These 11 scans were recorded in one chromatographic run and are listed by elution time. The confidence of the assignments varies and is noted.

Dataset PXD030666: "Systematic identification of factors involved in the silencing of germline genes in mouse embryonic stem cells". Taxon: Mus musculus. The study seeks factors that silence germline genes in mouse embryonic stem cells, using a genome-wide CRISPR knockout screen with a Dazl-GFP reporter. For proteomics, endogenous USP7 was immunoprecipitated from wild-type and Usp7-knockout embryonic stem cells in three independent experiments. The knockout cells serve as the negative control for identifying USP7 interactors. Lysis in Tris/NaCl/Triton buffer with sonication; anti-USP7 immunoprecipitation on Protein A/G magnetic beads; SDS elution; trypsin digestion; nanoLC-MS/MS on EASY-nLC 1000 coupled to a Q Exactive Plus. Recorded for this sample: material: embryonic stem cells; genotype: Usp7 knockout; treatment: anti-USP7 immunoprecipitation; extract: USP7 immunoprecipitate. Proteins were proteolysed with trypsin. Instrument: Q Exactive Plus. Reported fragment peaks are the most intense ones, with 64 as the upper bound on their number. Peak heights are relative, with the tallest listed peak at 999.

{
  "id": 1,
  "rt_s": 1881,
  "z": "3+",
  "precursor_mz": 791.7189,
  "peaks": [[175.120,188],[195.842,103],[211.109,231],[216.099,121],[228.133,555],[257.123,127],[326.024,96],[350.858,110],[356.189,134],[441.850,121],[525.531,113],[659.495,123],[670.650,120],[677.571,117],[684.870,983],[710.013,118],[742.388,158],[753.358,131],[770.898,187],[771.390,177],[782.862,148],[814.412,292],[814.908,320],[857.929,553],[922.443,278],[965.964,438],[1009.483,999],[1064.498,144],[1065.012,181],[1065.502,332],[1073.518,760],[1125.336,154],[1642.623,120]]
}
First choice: VQQSSESSGN[Deamidated]SRPQAEAAPGTKR
Match confidence: high, 90%
Monoisotopic mass: 2372.1316 Da; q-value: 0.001; Source protein: Zinc finger CCCH domain-containing protein 11A (Zc3h11a, Q6NZF1); Protein positions: 461-483; Protein's organism: Mus musculus; Measured neutral mass: 2372.135 Da
Peak annotations: y1 175.12; b2-NH3 211.11; int(QS) 216.10; b2 228.13; int(QQ) 257.12; b3 356.19; y13++ 684.87; y14++ 742.39; y15++ 770.90; y16++ 814.41; y16++ isotope 814.91; y17++ 857.93; y18++ 922.44; y19++ 965.96; y20++ 1009.48; y21-H2O++ 1064.50; y21-NH3++ 1065.01; y21++ 1073.52

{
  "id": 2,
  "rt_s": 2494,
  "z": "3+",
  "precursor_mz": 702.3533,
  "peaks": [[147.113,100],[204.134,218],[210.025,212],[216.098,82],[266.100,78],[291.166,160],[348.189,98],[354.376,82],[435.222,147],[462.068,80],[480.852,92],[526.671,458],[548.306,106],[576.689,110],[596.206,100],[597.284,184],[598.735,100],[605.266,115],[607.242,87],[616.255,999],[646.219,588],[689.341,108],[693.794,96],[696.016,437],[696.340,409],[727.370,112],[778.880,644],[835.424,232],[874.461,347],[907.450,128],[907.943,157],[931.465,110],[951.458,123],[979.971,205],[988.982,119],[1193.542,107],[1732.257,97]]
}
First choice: RSPASIDRQNTQSDISGSGK selected as M+1
Match confidence: high, 90%
Monoisotopic mass: 2103.0305 Da; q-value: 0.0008; Source protein: Signal-induced proliferation-associated 1-like protein 1 (Sipa1l1, Q8C0T5); Protein positions: 1180-1199; Protein's organism: Mus musculus; Measured neutral mass: 2104.038 Da (M+1 peak)
Peak annotations: y1 147.11; y2 204.13; y3 291.17; y4 348.19; y5 435.22; y6 548.31; y13++ 689.34; prec-H2O+++ 696.02; prec-NH3+++ 696.34; b7 727.37; b14++ 778.88; b15++ 835.42; b17++ 907.45

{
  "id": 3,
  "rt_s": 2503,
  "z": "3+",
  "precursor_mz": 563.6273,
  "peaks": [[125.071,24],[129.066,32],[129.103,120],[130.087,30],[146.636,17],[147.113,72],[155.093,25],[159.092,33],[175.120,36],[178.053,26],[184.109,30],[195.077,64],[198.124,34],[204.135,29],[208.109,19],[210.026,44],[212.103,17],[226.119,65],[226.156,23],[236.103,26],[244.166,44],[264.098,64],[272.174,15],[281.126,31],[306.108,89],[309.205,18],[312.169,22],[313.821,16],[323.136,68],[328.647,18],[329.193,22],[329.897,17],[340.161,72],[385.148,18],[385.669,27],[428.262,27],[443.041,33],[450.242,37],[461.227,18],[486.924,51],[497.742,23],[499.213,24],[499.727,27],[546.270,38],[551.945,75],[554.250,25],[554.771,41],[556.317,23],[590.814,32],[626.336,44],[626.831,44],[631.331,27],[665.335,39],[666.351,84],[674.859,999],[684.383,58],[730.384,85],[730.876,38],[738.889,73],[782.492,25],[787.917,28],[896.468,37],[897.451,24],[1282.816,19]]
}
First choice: NPQPAQRPDQQVGPR selected as M+1
Match confidence: very high, 99%
Monoisotopic mass: 1686.8550 Da; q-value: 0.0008; Source protein: Breast cancer type 2 susceptibility protein homolog (Brca2, P97929); Protein positions: 3294-3308; Protein's organism: Mus musculus; Measured neutral mass: 1687.860 Da (M+1 peak)
Peak annotations: y1 175.12; a2 184.11; b2-NH3 195.08; int(PQ-CO) 198.12; b2 212.10; int(PQ) 226.12; y2 272.17; a3 312.17; b3-NH3 323.14; y3 329.19; b3 340.16; y4 428.26; y12+++ 450.24; y5 556.32; y10++ 590.81; y11++ 626.34; int(PAQRPD) 665.34; y12-NH3++ 666.35; y12++ 674.86; y6 684.38; y13-NH3++ 730.38; y13++ 738.89; y8 896.47

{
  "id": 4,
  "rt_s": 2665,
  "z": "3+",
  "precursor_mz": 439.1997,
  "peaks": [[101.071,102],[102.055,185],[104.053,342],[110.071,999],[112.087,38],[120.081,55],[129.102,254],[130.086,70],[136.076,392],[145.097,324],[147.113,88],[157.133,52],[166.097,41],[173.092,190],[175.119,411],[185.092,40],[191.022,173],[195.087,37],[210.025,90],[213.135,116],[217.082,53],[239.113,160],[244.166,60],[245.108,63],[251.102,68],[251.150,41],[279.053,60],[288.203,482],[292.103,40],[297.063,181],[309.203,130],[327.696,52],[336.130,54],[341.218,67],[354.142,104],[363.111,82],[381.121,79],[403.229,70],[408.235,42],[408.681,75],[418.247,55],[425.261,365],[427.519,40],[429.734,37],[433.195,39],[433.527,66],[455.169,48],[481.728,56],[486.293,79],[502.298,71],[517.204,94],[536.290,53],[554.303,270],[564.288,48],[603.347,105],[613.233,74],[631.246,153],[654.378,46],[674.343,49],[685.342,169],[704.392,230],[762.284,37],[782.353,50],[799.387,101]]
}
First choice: HTN[Deamidated]YNMEHIR
Match confidence: very high, 99%
Monoisotopic mass: 1314.5775 Da; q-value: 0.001; Source protein: Alpha-actinin-1 (Actn1, Q7TPR4); Protein positions: 705-714; Protein's organism: Mus musculus; Measured neutral mass: 1314.577 Da
Peak annotations: immonium E 102.06; immonium M 104.05; immonium H 110.07; immonium R-NH3 112.09; immonium Y 136.08; y1 175.12; y3++ 213.14; int(TN[Deamidated]) 217.08; b2 239.11; int(HI) 251.15; y2 288.20; b3-H2O 336.13; b3 354.14; y3-NH3 408.24; y3 425.26; prec-H2O+++ 433.20; prec-NH3+++ 433.53; y7++ 481.73; b4 517.20; y4-H2O 536.29; y4 554.30; b5-H2O 613.23; b5 631.25; y5 685.34; b6 762.28; y6-NH3 782.35; y6 799.39

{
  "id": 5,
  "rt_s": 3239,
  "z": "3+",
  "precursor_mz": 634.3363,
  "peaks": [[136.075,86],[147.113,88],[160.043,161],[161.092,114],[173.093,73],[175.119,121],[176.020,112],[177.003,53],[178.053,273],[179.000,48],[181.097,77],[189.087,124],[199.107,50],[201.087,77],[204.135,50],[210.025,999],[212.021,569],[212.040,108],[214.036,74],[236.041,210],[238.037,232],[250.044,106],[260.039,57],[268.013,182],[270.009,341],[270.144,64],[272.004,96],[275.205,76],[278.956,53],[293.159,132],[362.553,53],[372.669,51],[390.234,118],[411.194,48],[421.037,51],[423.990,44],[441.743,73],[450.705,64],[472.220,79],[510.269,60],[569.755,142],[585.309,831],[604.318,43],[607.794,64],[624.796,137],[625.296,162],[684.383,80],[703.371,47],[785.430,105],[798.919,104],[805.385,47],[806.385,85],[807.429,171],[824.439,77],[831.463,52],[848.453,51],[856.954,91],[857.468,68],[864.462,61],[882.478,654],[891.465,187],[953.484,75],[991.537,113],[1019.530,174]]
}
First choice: TSVYR[Dimethyl]QQQPTVPQGQR
Match confidence: high, 85%
Also possible: something else, very low, 15%
Monoisotopic mass: 1899.9915 Da; Source protein: Mediator of RNA polymerase II transcription subunit 12 (Med12, A2AGH6); Protein positions: 1897-1912; Protein's organism: Mus musculus; Measured neutral mass: 1899.987 Da
Peak annotations: immonium Y 136.08; a2 161.09; y1 175.12; b2 189.09; b3-H2O 270.14; y5++ 293.16; y8++ 441.74; b8++ 510.27; y5 585.31; int(YR[Dimethyl]QQ) 604.32; y6 684.38; y7 785.43; y13-NH3++ 798.92; y13++ 807.43; y14-NH3++ 848.45; y14++ 856.95; y8-H2O 864.46; y8 882.48; b7 891.47; a8 991.54; b8 1019.53

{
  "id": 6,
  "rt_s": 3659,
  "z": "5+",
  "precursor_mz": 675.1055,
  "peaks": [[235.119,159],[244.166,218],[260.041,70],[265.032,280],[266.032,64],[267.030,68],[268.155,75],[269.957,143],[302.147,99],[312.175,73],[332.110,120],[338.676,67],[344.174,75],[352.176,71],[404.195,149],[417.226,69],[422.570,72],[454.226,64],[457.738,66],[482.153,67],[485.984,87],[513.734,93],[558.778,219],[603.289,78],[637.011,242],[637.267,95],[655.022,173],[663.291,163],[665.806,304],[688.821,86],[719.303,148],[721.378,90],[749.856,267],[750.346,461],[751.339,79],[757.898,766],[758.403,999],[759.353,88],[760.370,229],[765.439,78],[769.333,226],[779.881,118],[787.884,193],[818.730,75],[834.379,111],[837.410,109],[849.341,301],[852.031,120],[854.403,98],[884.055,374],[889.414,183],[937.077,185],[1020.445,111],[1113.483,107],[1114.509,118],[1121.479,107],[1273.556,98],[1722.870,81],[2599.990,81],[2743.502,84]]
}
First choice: KAPHEGTPSERPTEGVC[Carbamidomethyl]TYC[Carbamidomethyl]SHEIQDC[Carbamidomethyl]PK selected as M+1
Match confidence: high, 90%
Monoisotopic mass: 3369.4813 Da; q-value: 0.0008; Measured neutral mass: 3370.491 Da (M+1 peak)
Peak annotations: y2 244.17; b6-NH3++ 302.15; b7-H2O++ 352.18; y3 404.20; b4-NH3 417.23; y8++ 513.73; b6-NH3 603.29; y10++ 637.27; y6 760.37; y12++ 769.33; b15++ 787.88; b16++ 837.41; y13++ 849.34; y22+++ 884.06; y7 889.41; y9 1113.48

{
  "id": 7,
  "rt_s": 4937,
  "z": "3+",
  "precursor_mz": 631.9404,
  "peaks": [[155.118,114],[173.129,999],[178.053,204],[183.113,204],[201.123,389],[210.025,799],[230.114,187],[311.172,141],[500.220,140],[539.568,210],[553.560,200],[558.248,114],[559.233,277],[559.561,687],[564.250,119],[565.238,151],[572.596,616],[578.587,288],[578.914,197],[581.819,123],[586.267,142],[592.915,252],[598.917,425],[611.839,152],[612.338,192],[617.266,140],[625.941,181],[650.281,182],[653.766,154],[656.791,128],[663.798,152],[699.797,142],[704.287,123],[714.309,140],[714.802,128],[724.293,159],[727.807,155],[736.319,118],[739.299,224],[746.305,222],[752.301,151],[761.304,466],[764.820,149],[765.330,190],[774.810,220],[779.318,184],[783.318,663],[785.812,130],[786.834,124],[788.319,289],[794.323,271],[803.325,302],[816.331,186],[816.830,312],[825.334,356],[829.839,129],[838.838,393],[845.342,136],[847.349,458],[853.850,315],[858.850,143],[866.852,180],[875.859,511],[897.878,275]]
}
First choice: none found
Measured neutral mass: 1892.799 Da

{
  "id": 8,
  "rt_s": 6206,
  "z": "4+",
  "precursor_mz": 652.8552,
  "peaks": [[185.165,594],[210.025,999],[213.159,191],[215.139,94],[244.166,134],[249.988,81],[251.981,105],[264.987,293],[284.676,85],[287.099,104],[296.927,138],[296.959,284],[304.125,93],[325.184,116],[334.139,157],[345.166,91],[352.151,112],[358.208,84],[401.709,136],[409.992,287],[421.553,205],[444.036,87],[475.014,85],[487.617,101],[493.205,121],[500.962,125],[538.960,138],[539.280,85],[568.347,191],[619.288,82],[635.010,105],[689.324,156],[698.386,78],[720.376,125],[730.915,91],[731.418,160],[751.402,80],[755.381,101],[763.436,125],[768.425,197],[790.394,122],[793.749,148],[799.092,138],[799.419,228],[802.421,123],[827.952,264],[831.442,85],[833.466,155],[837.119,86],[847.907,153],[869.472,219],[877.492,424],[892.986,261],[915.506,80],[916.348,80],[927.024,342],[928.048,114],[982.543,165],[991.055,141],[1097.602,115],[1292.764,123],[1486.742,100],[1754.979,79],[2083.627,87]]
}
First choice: VLN[Deamidated]GNQQVVETSLKQTVKTSTFGK selected as M+1
Match confidence: moderate, 75%
Also possible: VLNGN[Deamidated]QQVVETSLKQTVKTSTFGK selected as M+1, very low, 15%; something else, very low, 10%
Source protein: FMR1-interacting protein NUFIP2 (Nufip2, Q5F2E7); Protein positions: 124-147; Protein's organism: Mus musculus; Measured neutral mass: 2607.392 Da (M+1 peak)
Peak annotations, assuming the first: a2 185.17; b2 213.16; int(N[Deamidated]GN) 287.10; int(KQT) 358.21; y5 539.28; y7-NH3 751.40; b7 755.38; y14++ 763.44; y7 768.43; y22+++ 799.09; y22+++ isotope 799.42; y15++ 827.95; y16++ 877.49; y17++ 927.02; y18-NH3++ 982.54; y18++ 991.06

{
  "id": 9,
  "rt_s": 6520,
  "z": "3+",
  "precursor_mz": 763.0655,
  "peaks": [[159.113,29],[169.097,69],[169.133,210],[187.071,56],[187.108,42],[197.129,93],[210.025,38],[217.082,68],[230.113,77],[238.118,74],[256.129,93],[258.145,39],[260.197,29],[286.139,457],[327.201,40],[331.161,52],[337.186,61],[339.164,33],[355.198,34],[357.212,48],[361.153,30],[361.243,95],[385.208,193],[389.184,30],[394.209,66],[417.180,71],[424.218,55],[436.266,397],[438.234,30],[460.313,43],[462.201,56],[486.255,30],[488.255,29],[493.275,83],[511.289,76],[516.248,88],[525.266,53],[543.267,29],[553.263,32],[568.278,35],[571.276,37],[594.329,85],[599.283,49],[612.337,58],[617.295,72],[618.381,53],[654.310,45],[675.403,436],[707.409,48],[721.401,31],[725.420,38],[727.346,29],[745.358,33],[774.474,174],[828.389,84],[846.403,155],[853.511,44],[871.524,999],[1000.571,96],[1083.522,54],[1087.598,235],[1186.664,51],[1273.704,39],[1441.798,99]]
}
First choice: ADVVMTQTPASVSEPVGGTVTIK
Match confidence: moderate, 75%
Also possible: something else, very low, 25%
Measured neutral mass: 2286.175 Da
Peak annotations: int(SV-CO) 159.11; int(PA) 169.10; int(PV-CO) 169.13; b2 187.07; int(SV) 187.11; int(PV) 197.13; int(SE) 217.08; int(TQ) 230.11; int(PAS-H2O) 238.12; int(PAS) 256.13; a3 258.15; y2 260.20; b3 286.14; int(TQT) 331.16; int(PASV) 355.20; a4 357.21; int(MTQ) 361.15; y3 361.24; b4 385.21; y9++ 436.27; y4 460.31; int(MTQT) 462.20; a5 488.26; int(PVGGTV) 511.29; b5 516.25; int(PASVSE) 571.28; b6-H2O 599.28; b6 617.30; y6 618.38; y7 675.40; y15++ 721.40; b7-H2O 727.35; b7 745.36; y8 774.47; b8-H2O 828.39; b8 846.40; y9-H2O 853.51; y9 871.52; y10 1000.57; b11-H2O 1083.52; y11 1087.60; y12 1186.66; y13 1273.70; y15 1441.80

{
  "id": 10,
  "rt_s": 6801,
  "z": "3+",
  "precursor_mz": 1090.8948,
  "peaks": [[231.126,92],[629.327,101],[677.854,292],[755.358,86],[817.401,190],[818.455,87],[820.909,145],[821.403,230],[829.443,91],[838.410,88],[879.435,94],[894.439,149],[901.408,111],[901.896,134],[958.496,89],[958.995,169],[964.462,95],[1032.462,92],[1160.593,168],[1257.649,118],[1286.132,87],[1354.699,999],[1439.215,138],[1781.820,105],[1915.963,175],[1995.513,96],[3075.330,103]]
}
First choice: GKHASAAASKEDSWTLFKPPPVFPVDNSSAK selected as M+1
Match confidence: low, 60%
Also possible: something else, low, 40%
Measured neutral mass: 3269.663 Da (M+1 peak)
Peak annotations: y12++ 629.33; y13++ 677.85; b15-H2O++ 755.36; y8 817.40; b16++ 820.91; b16++ isotope 821.40; b17++ 894.44; b18++ 958.50; b18++ isotope 959.00; y9 964.46; y11 1160.59; y12 1257.65; y13 1354.70; b18 1915.96

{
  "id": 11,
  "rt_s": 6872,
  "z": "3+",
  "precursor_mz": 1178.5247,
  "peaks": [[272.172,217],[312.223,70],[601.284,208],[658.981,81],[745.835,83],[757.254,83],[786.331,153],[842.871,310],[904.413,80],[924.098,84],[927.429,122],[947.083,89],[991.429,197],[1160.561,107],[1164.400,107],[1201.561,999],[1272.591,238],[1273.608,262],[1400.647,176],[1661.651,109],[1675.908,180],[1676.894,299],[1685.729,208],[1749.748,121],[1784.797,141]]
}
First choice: IPFTLEAHSEDEEADVSC[Carbamidomethyl]TGAAPLSTNAC[Carbamidomethyl]GEPR selected as M+2
Match confidence: low, 60%
Also possible: something else, low, 40%
Measured neutral mass: 3532.552 Da (M+2 peak)
Peak annotations: y2 272.17; y11++ 601.28; y7-NH3 786.33; b15++ 842.87; y9 991.43; y11 1201.56; y12 1272.59; y14 1400.65